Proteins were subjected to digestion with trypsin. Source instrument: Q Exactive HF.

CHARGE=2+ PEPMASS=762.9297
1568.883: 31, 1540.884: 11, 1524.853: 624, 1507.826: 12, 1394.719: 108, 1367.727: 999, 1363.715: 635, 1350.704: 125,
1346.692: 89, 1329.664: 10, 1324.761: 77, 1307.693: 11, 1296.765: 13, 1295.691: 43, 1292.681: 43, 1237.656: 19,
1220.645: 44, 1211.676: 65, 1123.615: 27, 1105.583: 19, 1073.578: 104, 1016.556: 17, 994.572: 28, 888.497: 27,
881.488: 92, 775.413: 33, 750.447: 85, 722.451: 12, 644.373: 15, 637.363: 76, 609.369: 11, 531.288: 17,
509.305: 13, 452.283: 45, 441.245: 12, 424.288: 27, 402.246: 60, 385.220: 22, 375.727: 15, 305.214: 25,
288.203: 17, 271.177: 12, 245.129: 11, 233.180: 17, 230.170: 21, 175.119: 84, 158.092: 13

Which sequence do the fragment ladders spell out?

A neutral mass of 1523.845 Da follows from the precursor at m/z 762.9297 with charge 2+.

y series from the C-terminal end, starting value H2O + H+ (19.018):
y1 175.119: +156.101 = R
y2 288.203: +113.084 = L/I
y3 402.246: +114.043 = N
y4 531.288: +129.042 = E
y5 644.373: +113.085 = L/I
y6 775.413: +131.040 = M
y7 888.497: +113.084 = L/I
y8 1016.556: +128.059 = Q
y9 1073.578: +57.022 = G
Delta (MH+ - last y): 451.27 = F with the terminal +304.21

From a start of one proton (1.007), the b ions read from the N-terminal end:
b1 452.283: +451.276 = F with the terminal +304.21
b2 509.305: +57.022 = G
b3 637.363: +128.058 = Q
b4 750.447: +113.084 = L/I
b5 881.488: +131.041 = M
b6 994.572: +113.084 = L/I
b7 1123.615: +129.043 = E
b8 1237.656: +114.041 = N
Subtracting water and the last b ion from MH+: 269.19 = a gap that could be L/I + R

With a calculated mass of 1523.845 Da, (tmtpro)-FGQIMIENLR is the matched peptide. These steps cannot tell L from I.

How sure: 0.99
Identified fragments: y1 at 175.119; y2 at 288.203; y3 at 402.246; y4 at 531.288; y5 at 644.373; y6 at 775.413; y7 at 888.497; y8 at 1016.556; y9 at 1073.578; b1 at 452.283; b2 at 509.305; b3 at 637.363; b4 at 750.447; b5 at 881.488; b6 at 994.572; b7 at 1123.615; b8 at 1237.656; y1-NH3 at 158.092; y2-NH3 at 271.177; y3-NH3 at 385.220; a1 at 424.288; a3 at 609.369; a4 at 722.451; parent at 1524.853; intact tag at 305.214